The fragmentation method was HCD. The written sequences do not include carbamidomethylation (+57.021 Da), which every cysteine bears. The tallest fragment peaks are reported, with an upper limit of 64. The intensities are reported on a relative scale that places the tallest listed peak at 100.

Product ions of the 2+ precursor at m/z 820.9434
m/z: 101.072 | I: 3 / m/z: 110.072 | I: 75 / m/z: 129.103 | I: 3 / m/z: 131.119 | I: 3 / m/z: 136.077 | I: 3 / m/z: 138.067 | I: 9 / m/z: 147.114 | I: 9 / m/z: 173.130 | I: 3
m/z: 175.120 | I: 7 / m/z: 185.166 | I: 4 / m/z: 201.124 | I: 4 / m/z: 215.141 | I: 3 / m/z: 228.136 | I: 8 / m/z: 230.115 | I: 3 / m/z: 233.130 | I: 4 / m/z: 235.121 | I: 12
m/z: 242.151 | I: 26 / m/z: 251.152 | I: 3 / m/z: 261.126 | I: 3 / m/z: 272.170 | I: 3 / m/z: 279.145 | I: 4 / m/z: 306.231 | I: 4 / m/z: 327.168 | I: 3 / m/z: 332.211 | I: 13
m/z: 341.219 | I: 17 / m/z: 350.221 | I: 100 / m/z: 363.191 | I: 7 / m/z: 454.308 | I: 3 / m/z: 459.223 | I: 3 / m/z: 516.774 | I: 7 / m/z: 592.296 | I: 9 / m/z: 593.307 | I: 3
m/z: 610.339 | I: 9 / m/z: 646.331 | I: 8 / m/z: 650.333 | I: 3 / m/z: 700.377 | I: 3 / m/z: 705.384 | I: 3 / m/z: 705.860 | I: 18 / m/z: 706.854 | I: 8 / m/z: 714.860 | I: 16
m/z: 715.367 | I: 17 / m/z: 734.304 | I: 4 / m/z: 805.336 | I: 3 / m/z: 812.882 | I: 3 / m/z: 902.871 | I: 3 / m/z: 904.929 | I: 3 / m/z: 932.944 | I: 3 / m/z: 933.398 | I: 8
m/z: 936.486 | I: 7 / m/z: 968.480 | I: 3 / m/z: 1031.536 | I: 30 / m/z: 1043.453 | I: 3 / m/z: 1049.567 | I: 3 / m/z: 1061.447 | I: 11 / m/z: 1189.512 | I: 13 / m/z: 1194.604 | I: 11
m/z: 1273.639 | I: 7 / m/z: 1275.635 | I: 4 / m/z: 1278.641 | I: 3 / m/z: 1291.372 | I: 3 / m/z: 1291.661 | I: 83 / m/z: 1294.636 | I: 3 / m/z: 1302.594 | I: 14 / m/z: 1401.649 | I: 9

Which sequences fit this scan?
#1 VLHPYPTQITQSEK	confident

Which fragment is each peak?
Imm-Q	101.072
Imm-H	110.072
y1-H2O	129.103
Imm-Y	136.077
y1	147.114
a2	185.166
internal IT	215.141
internal TQ	230.115
internal PY-CO	233.130
internal HP	235.121
internal QI	242.151
internal LH	251.152
internal PY	261.126
internal PTQ	327.168
b3-H2O	332.211
b3	350.221
y3	363.191
internal PYPT	459.223
b9-NH3^2+	516.774
y5	592.296
b5	610.339
y11^2+	646.331
y6	705.384
y12-H2O^2+	705.860
y12^2+	714.860
y12^2+ 13C	715.367
b8	936.486
y9	1031.536
b9	1049.567
y10	1194.604
y11-H2O	1273.639
y11	1291.661

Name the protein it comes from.
Dolichyl-diphosphooligosaccharide--protein glycosyltransferase subunit 1 (RPN1, P04843), residues 138 to 151.

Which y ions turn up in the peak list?
y1, y3, y5, y6, y9, y10, y11 and y12.

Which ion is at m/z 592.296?
The peak at m/z 592.296 belongs to y5, i.e. the last 5 residues (TQSEK), charge 1+.

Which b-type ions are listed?
b3, b5, b8 and b9.